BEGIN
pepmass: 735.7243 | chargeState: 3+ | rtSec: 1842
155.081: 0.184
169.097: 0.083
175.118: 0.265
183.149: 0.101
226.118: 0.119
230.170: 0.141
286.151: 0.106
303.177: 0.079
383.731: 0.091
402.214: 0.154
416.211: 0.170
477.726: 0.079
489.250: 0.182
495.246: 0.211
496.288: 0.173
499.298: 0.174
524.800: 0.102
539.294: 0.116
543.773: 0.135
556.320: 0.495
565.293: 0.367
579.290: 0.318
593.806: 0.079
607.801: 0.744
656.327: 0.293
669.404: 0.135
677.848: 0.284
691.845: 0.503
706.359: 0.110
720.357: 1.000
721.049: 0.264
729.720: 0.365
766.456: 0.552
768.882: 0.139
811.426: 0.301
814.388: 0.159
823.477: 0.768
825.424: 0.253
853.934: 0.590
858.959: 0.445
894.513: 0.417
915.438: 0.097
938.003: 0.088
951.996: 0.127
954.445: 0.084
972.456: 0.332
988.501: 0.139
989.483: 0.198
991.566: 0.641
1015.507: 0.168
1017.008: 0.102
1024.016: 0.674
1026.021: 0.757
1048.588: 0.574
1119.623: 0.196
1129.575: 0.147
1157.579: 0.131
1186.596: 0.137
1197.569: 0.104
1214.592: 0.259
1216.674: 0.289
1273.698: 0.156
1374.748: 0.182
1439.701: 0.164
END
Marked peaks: 155.081 -> int(GP), 169.097 -> int(PA), 175.118 -> y1, 226.118 -> int(GPA), 230.170 -> cleaved tag, 286.151 -> y3-NH3, 303.177 -> y3, 383.731 -> y8 2+, 416.211 -> b6 2+, 489.250 -> b3, 495.246 -> b8 2+, 496.288 -> y11 2+, 499.298 -> y5, 524.800 -> y12 2+, 539.294 -> y6-NH3, 543.773 -> b9 2+, 556.320 -> y6, 579.290 -> b10 2+, 607.801 -> b11 2+, 656.327 -> b12 2+, 669.404 -> y7, 691.845 -> b13 2+, 720.357 -> b14 2+, 729.720 -> prec-H2O 3+, 766.456 -> y8, 768.882 -> b15 2+, 814.388 -> b6-NH3, 823.477 -> y9, 825.424 -> b16 2+, 853.934 -> b17 2+, 858.959 -> y19 2+, 894.513 -> y10, 915.438 -> b7-NH3, 951.996 -> b19 2+, 972.456 -> b8-NH3, 989.483 -> b8, 991.566 -> y11, 1048.588 -> y12, 1119.623 -> y13, 1129.575 -> a10, 1157.579 -> b10, 1186.596 -> a11, 1197.569 -> b11-NH3, 1214.592 -> b11, 1216.674 -> y14, 1273.698 -> y15, 1374.748 -> y16, 1439.701 -> b14
Candidate: (tmt)-SGDRGETGPAGPAGPIGPVGAR - 99%
Theoretical neutral mass: 2204.1501 Da
Mass error: +0.4 ppm
Protein match: Collagen type I alpha 1 chain (COL1A1, A0ABI7YWL3)
Protein positions: 1060-1081
Organism: Felis catus
Order taken from the database: S1-D3, R4-E6, P18-V19, G20-A21

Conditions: In terms of species, the sample is from Felis catus. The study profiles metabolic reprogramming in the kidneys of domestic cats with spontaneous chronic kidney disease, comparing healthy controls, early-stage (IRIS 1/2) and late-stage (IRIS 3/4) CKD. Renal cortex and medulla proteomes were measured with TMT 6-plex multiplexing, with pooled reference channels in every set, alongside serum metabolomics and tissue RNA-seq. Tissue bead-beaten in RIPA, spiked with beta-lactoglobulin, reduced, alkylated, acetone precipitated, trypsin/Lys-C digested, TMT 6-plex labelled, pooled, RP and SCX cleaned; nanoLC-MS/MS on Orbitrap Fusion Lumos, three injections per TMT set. Conditions of this sample: material: kidney medulla. The peptides come from proteins digested with trypsin. The peptides were measured on Orbitrap Fusion Lumos.